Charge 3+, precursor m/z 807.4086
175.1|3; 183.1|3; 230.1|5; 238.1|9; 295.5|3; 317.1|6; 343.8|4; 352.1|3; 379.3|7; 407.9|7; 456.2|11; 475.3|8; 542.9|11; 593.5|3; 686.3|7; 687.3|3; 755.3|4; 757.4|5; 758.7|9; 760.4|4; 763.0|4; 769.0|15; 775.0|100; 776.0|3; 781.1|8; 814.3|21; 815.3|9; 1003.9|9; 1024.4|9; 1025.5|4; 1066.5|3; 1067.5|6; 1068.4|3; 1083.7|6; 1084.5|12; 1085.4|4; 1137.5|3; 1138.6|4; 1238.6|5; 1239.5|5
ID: (+229.16)-SPSGGAAGPLLTPSQS(+79.97)LDGSRR (prob. 0.50) / (+229.16)-SPSGGAAGPLLTPS(+79.97)QSLDGSRR (prob. 0.30) / (+229.16)-SPSGGAAGPLLT(+79.97)PSQSLDGSRR (prob. 0.15)
Protein: BTB/POZ domain-containing protein KCTD12 (KCTD12, Q96CX2) | Organism: Homo sapiens
Interpreted peaks for the leading candidate:
- 175.1: y1
- 475.3: y4
- 238.1: y4 2+
- 295.5: y5 2+
- 352.1: y6 2+
- 755.3: y13 2+
- 1003.9: y20 2+
- 317.1: b1
- 757.4: b7
- 814.3: b8
- 456.2: b9 2+
- 1024.4: b10
- 1137.5: b11
- 1238.6: b12
- 1067.5: y9-H2O
- 1084.5: y10-H3PO4
- 542.9: y10-H3PO4 2+
- 593.5: y11-H3PO4 2+
- 775.0: precursor-H3PO4 3+
- 815.3: b8 isotope
- 1025.5: b10 isotope
- 1239.5: b12 isotope

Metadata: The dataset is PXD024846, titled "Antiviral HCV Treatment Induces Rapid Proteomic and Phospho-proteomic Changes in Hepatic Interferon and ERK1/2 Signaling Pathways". The sample under study is from Homo sapiens. The study asks how the liver proteome and phosphoproteome change when chronic hepatitis C is treated with direct-acting antivirals. Paired liver biopsies from 8 patients, taken before and immediately after treatment, were TMT-labelled and analysed for global proteins and phosphopeptides. The sample: material: liver biopsy; clinical group: chronic hepatitis C virus infection; treatment: before and after direct-acting antiviral therapy mixed in TMT plex. For these measurements the instrument was Orbitrap Fusion. Fragment m/z values are accurate only to about 0.5.